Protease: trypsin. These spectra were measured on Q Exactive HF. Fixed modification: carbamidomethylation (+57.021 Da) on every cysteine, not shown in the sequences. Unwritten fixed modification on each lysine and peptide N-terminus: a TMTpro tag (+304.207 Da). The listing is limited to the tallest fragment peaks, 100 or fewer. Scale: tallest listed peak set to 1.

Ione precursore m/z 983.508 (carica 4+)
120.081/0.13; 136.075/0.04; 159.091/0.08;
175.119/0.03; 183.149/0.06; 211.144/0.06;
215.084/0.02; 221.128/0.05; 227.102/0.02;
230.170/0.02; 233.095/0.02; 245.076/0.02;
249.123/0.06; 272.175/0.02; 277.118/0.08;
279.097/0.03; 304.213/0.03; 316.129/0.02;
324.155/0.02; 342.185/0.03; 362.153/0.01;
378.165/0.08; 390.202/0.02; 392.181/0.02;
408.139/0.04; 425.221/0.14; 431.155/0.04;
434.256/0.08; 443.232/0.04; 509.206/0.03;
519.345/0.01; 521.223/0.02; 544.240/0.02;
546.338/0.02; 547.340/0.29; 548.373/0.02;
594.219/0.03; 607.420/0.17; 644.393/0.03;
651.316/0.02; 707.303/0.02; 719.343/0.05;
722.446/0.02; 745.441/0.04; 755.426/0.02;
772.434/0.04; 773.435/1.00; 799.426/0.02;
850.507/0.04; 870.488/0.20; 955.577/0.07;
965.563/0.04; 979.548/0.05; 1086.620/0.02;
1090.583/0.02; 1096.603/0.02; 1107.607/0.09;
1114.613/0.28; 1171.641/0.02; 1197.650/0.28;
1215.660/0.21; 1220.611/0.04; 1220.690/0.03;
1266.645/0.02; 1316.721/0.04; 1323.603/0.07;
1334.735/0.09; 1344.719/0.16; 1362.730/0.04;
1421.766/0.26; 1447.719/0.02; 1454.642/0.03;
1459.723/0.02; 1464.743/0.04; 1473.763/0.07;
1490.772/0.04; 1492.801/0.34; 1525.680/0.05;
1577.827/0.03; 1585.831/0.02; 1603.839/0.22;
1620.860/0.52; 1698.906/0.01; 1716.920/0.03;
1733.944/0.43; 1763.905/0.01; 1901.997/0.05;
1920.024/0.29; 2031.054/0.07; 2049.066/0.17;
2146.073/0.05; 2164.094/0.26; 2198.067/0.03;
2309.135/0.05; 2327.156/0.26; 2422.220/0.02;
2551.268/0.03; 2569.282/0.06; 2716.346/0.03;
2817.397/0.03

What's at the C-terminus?
That is arginine (R).

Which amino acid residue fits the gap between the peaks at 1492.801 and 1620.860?
They sit 128.059 apart, and that matches glutamine (Q) (residue mass 128.059).

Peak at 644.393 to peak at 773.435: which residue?
The residue mass of glutamate (E) is 129.043, which matches the gap of 129.042.

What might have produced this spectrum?
1) ELPEPLMTFELYDEWIQASNIQEQDKR (99%)

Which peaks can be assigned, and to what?
120.081 imm(F), 136.075 imm(Y), 159.091 imm(W), 175.119 y1, 183.149 LP-CO internal, 211.144 LP internal, 215.084 MT-H2O internal, 221.128 TF-CO internal, 227.102 PE internal, 233.095 MT internal, 245.076 DE internal, 249.123 TF internal, 277.118 FE internal, 279.097 YD internal, 304.213 y2^2, 316.129 EW internal, 324.155 PEP internal, 342.185 PLM internal, 378.165 TFE internal, 390.202 FEL internal, 392.181 LYD internal, 408.139 YDE internal, 431.155 DEW internal, 434.256 b1, 443.232 PLMT internal, 509.206 MTFE internal, 519.345 a2, 521.223 ELYD internal, 544.240 DEWI internal, 547.340 b2, 594.219 YDEW internal, 607.420 y2, 644.393 b3, 719.343 PLMTFE internal, 722.446 y3, 745.441 a4, 755.426 b4-H2O, 773.435 b4, 850.507 y4, 870.488 b5, 965.563 b6-H2O, 979.548 y5, 1086.620 a7, 1090.583 y6-NH3, 1096.603 b7-H2O, 1107.607 y6, 1114.613 b7, 1197.650 b8-H2O, 1215.660 b8, 1220.690 y7, 1316.721 y8-H2O, 1334.735 y8, 1344.719 b9-H2O, 1362.730 b9, 1421.766 y9, 1473.763 b10-H2O, 1492.801 y10, 1603.839 y11-NH3, 1620.860 y11, 1716.920 y12-NH3, 1733.944 y12, 1901.997 y13-H2O, 1920.024 y13, 2031.054 y14-H2O, 2049.066 y14, 2146.073 y15-H2O, 2164.094 y15, 2198.067 b15, 2309.135 y16-H2O, 2327.156 y16, 2551.268 y18-H2O, 2569.282 y18, 2716.346 y19, 2817.397 y20

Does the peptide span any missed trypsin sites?
The count is 1, after K26.

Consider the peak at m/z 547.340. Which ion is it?
m/z 547.340 = b2; the first 2 residues (EL), charge 1+.